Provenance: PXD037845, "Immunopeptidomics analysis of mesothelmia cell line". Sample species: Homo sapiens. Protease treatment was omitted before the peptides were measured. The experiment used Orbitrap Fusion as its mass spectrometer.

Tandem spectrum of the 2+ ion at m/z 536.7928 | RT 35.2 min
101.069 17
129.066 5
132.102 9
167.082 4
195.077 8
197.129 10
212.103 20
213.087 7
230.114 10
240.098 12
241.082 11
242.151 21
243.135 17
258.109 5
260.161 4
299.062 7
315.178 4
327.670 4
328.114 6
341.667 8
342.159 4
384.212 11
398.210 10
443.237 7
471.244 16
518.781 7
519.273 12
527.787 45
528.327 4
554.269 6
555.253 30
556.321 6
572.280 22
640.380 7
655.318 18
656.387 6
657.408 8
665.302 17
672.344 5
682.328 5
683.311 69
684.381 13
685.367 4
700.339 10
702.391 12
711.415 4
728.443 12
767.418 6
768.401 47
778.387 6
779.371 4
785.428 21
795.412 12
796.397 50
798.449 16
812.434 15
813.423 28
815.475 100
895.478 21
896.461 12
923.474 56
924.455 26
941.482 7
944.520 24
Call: QESARQLQL (0.99)
Formula: C44H77N15O16
Theoretical neutral mass: 1071.5673 Da
Explained intensity: 70%
Bond coverage: 8 of 8
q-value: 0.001
Protein: Plectin (PLEC, Q15149)
Location: 2167-2175
Measured neutral mass: 1071.571 Da
Fragment annotation: y_1 (132.102), a_2 (230.114), b_2-H2O (240.098), b_2-NH3 (241.082), y_2-H2O (242.151), y_2-NH3 (243.135), b_2 (258.109), y_2 (260.161), internal SAR (315.178), b_3-NH3 (328.114), b_6-H2O²⁺ (341.667), b_6-NH3²⁺ (342.159), b_7-H2O²⁺ (398.210), internal SARQ (443.237), b_8²⁺ (471.244), precursor-H2O²⁺ (527.787), b_5-H2O (554.269), b_5-NH3 (555.253), b_5 (572.280), y_5-NH3 (640.380), y_5 (657.408), a_6 (672.344), b_6-H2O (682.328), b_6-NH3 (683.311), b_6 (700.339), y_6-NH3 (711.415), y_6 (728.443), a_7 (785.428), b_7-H2O (795.412), b_7-NH3 (796.397), y_7-NH3 (798.449), b_7 (813.423), y_7 (815.475), b_8-H2O (923.474), b_8-NH3 (924.455), b_8 (941.482), y_8 (944.520)